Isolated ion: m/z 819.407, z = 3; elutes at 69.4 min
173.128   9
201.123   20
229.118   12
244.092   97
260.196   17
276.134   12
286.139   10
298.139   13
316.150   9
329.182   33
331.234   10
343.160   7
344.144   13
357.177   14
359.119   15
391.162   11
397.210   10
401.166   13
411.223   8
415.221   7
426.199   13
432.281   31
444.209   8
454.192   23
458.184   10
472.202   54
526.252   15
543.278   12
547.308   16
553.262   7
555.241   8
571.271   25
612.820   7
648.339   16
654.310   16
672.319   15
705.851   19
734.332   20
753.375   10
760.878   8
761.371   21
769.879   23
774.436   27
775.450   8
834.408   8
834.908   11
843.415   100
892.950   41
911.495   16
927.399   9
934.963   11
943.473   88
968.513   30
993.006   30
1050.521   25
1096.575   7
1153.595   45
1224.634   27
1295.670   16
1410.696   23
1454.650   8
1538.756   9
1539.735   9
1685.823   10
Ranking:
1. AGDLDVTVFQDAAGQGHGAVDTALK - 99%
Modified residues: none
Chemical formula: C105H166N30O38
Intensity explained: 90%
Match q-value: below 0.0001
Source protein: Monosaccharide ABC transporter substrate-binding protein, CUT2 family (Pden_1684, A1B2N7)
Protein positions: 259-283
Taxon: Paracoccus denitrificans
Measured neutral mass: 2455.199 Da
Fragment annotation: {"y2": 260.196, "y3": 331.234, "y4": 432.281, "y5": 547.308, "y8": 774.436, "y9": 911.495, "y10": 968.513, "y11": 1096.575, "y12": 1153.595, "y13": 1224.634, "y13^2": 612.820, "y14": 1295.670, "y14^2": 648.339, "y15": 1410.696, "y15^2": 705.851, "y16": 1538.756, "y16^2": 769.879, "y17": 1685.823, "y17^2": 843.415, "y18^2": 892.950, "y19^2": 943.473, "y20^2": 993.006, "y21^2": 1050.521, "b3": 244.092, "b4": 357.177, "b5": 472.202, "b6": 571.271, "b7": 672.319, "y16-H2O^2": 760.878, "y16-NH3^2": 761.371, "y17-H2O^2": 834.408, "y17-NH3^2": 834.908, "y19-NH3^2": 934.963, "b5-H2O": 454.192, "b6-H2O": 553.262, "b7-H2O": 654.310, "b8-H2O": 753.375, "a4": 329.182, "a5": 444.209, "a6": 543.278, "internal VT-CO": 173.128, "internal VT": 201.123, "internal DL": 229.118, "internal FQ": 276.134, "internal GDL": 286.139, "internal DVT-H2O": 298.139, "internal DVT": 316.150, "internal GAVD": 343.160, "internal DLD": 344.144, "internal FQD": 391.162, "internal GDLD": 401.166, "internal DVTV": 415.221}

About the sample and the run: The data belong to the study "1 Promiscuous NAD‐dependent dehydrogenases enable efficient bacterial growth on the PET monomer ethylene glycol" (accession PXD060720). organism=Paracoccus denitrificans SD1. The sample: material: cells. For digestion, trypsin was used. Note that the data were acquired on Orbitrap Exploris 480 with HCD fragmentation.